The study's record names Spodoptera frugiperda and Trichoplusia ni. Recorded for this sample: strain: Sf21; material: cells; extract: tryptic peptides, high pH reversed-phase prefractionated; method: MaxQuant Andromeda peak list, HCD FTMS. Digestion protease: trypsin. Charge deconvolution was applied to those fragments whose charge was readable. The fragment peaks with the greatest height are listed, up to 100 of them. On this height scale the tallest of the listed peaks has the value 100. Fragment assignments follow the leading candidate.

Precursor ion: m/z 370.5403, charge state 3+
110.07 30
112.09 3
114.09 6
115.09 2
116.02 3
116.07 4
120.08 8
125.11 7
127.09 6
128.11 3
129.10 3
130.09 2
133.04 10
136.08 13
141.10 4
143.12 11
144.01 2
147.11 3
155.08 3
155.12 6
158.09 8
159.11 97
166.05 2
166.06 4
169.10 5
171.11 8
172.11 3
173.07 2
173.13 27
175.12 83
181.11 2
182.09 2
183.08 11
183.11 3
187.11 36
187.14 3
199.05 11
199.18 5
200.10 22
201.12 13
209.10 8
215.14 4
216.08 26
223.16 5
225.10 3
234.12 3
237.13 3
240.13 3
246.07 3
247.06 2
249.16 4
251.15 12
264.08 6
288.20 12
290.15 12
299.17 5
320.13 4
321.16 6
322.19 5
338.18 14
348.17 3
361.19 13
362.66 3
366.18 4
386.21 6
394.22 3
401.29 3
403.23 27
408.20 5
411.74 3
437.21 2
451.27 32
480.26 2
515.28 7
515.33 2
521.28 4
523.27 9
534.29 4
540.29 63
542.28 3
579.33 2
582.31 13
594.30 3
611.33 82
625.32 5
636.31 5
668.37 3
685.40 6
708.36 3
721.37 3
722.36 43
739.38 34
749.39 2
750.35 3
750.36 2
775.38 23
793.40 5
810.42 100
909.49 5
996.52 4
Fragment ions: {"y(1)": 175.12, "y(2)": 290.15, "y(3)": 403.23, "y(4)": 540.29, "y(5)": 611.33, "y(6)": 739.38, "y(7)": 810.42, "y(8)": 909.49, "y(9)": 996.52, "b(2)": 201.12, "y(1)-NH3": 158.09, "y(5)-NH3": 594.30, "y(6)-H2O": 721.37, "y(6)-NH3": 722.36, "y(6)-H2O++": 361.19, "y(7)-NH3": 793.40, "b(2)-H2O": 183.11, "a(2)": 173.13, "VA-CO internal": 143.12, "SV-CO internal": 159.11, "SV-H2O internal": 169.10, "VA internal": 171.11, "AQ-CO internal": 172.11, "AH-CO internal": 181.11, "SV internal": 187.11, "AQ internal": 200.10, "AH internal": 209.10, "HL-CO internal": 223.16, "HL internal": 251.15, "VAQ internal": 299.17, "AHL internal": 322.19, "HLD internal": 366.18, "AQAH internal": 408.20, "AHLD internal": 437.21, "Imm-H": 110.07, "Imm-R-NH3": 112.09}
Rank 1: LSVAQAHLDR
Certainty: confident, 99%
Modified residues: none
Chemical formula: C47H80N16O15
Share of listed intensity explained: 68%
Bonds covered: 9 of 9
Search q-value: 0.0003
Observed mass: 1108.599 Da